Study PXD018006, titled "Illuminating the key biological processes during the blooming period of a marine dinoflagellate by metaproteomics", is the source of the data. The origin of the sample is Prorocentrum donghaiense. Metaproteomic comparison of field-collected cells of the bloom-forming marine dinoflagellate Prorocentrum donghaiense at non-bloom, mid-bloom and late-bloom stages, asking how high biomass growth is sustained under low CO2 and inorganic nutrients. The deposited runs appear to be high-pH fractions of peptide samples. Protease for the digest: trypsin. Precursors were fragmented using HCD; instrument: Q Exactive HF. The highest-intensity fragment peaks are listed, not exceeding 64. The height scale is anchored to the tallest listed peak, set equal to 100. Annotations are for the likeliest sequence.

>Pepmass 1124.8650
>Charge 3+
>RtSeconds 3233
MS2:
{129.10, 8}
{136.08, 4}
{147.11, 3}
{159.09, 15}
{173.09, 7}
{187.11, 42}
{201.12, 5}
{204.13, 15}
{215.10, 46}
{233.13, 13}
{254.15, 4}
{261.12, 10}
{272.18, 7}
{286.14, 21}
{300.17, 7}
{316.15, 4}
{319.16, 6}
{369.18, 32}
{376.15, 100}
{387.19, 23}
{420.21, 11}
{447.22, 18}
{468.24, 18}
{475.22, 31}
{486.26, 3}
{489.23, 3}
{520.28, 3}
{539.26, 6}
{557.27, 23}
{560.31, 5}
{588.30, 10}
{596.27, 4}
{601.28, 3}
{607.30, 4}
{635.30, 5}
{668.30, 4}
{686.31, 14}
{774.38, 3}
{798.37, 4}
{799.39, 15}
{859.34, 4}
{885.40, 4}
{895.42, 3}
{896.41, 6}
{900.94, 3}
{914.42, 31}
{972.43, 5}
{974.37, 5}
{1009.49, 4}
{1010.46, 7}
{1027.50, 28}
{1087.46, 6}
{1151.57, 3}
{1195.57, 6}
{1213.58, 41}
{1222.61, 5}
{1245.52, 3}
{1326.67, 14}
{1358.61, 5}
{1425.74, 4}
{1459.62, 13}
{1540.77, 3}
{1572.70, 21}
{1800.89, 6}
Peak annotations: PYD internal at 376.15, b2 at 215.10, a2 at 187.11, y10 at 1213.58, b4-H2O at 369.18, PYDV internal at 475.22, y8 at 914.42, y9 at 1027.50, b4 at 387.19, y5 at 557.27, b3 at 286.14, b14 at 1572.70, b5-H2O at 468.24, y2 at 204.13, y7 at 799.39, imm. W at 159.09, y11 at 1326.67, y6 at 686.31, b13 at 1459.62, PY-CO internal at 233.13, y4 at 420.21, PYDVI internal at 588.30, PY internal at 261.12, y1-H2O at 129.10, IW-CO internal at 272.18, IW internal at 300.17, AT internal at 173.09, y3 at 319.16, y5-H2O at 539.26, y8-H2O at 896.41, y10-H2O at 1195.57, TV internal at 201.12, imm. Y at 136.08, y10^2 at 607.30, y9-H2O at 1009.49, y12 at 1425.74, y6-H2O at 668.30, TVD internal at 316.15, y1 at 147.11, y15^2 at 900.94, b5 at 486.26, y13 at 1540.77, YDIP internal at 489.23, b6 at 601.28, PYDVIW internal at 774.38, KYDI internal at 520.28, y19-H2O^2 at 1151.57
Plausible peptides: {"DVATVDSSYDKYDIPYDVIWLDIEHTDGK": 0.99}
PTMs: none; Molecular formula: C152H222N34O53; Error: +0.3 ppm; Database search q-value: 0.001; Protein match: Glycoside hydrolase family 31 N-terminal domain-containing protein (PCOR1329_LOCUS2380, A0ABN9PFH8); Position in protein: 47-75; Measured neutral mass: 3371.573 Da